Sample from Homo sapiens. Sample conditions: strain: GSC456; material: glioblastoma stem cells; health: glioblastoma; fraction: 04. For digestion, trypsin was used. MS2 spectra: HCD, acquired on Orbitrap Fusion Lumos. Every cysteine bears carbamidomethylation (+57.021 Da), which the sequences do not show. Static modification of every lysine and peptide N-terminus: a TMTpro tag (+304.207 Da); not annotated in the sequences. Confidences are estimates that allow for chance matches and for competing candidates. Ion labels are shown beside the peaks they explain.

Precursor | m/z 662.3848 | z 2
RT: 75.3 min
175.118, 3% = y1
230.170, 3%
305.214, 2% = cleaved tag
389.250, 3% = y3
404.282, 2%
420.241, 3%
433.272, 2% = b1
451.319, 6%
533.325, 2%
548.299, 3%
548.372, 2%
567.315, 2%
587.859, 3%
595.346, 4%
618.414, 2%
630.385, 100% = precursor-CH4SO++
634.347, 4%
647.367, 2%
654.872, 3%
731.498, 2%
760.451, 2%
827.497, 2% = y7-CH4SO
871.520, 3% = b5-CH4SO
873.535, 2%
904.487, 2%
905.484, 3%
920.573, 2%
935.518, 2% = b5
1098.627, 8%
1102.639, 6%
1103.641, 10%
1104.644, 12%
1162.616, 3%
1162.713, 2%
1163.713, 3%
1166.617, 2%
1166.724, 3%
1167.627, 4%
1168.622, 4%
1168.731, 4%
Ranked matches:
#1 QM[Oxidation]LLELTR | 90%
Formula: C51[13C]7H103N13[15N]2O17S; Monoisotopic mass: 1322.7553 Da; Bonds covered: 3 of 7; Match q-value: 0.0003; Protein: Bcl-2-like protein 13 (BCL2L13, Q9BXK5)